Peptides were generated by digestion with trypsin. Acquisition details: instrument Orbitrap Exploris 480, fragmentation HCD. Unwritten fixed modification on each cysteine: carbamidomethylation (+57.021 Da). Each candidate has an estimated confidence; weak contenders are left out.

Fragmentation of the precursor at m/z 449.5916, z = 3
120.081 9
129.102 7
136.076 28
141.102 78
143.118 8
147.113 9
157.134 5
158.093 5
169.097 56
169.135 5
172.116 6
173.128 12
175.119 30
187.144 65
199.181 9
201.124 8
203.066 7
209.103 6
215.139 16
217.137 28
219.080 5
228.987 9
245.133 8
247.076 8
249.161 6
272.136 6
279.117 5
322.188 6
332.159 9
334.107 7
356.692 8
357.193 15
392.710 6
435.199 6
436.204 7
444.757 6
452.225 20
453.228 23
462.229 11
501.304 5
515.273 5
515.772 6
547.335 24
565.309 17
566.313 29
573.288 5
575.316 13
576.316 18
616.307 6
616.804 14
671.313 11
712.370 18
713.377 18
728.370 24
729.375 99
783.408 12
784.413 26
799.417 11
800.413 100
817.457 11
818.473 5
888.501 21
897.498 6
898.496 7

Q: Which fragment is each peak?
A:
- 175.119: y1 +R
- 547.335: y4 +PFK
- 817.457: y7 +GNV
- 888.501: y8 +A
- 444.757: y8++
- 501.304: y9++ +L
- 215.139: b2 +TL
- 897.498: b9
- 158.093: y1-NH3
- 783.408: b8-NH3
- 187.144: a2
- 120.081: F immonium
- 898.496: b9 M+1

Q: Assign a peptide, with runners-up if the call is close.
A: TLMLAGNVPFKR
Est. probability: 99%
Lower-ranked matches: -

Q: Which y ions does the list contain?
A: y1, y4, y7, y8 and y9.

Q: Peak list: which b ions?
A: b2 and b9.

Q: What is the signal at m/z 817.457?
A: Ion y7 is the peak at m/z 817.457: the last 7 residues (GNVPFKR), charge 1+.

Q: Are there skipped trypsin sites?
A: 1, namely after K11.